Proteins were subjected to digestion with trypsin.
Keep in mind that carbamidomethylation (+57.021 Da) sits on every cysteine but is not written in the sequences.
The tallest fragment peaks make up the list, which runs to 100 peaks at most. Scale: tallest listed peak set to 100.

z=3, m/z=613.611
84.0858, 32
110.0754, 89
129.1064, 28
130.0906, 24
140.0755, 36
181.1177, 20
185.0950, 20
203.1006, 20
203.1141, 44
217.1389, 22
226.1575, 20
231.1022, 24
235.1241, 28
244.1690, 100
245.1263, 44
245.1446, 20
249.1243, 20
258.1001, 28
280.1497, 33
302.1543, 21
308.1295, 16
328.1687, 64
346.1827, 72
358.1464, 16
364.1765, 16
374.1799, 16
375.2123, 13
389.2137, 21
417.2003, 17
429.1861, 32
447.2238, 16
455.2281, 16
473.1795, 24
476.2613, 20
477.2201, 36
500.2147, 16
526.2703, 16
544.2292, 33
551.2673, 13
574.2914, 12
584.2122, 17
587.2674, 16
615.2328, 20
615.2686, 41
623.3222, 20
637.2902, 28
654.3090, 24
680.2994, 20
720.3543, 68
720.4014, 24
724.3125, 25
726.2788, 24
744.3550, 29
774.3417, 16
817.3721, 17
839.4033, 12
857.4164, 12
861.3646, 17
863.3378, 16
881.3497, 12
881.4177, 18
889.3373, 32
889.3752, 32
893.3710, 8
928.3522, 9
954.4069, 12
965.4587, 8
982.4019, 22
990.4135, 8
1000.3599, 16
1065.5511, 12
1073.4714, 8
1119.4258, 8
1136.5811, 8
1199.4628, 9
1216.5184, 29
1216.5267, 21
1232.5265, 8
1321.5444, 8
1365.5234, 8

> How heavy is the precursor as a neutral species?
1837.811 Da, from (m/z − 1.00728) × 3.

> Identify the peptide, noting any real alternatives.
TEN[+0.9840]GYHAAHHPFTMPK
Estimated confidence: 90%
Runners-up: none

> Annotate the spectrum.
ion	m/z
y1-H2O	129.1064
y1-NH3	130.0906
a2	203.1006
y2-H2O	226.1575
b2	231.1022
y2	244.1690
int PFT-H2O	328.1687
int PFT	346.1827
y3	375.2123
int HAAH	417.2003
int GYHA	429.1861
int N[+0.9840]GYH	473.1795
y4	476.2613
int PFTM	477.2201
y5	623.3222
y6	720.3543
b13-NH3 2+	724.3125
b7	774.3417
y7-H2O	839.4033
y7	857.4164
a9	954.4069
b9	982.4019
y9	1065.5511
b10	1119.4258
y10	1136.5811
b11-NH3	1199.4628
b11	1216.5184

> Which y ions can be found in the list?
y2, y3, y4, y5, y6, y7, y9 and y10.

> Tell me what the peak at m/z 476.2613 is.
Peak m/z 476.2613 -> y4: the last 4 residues (TMPK), charge 1+.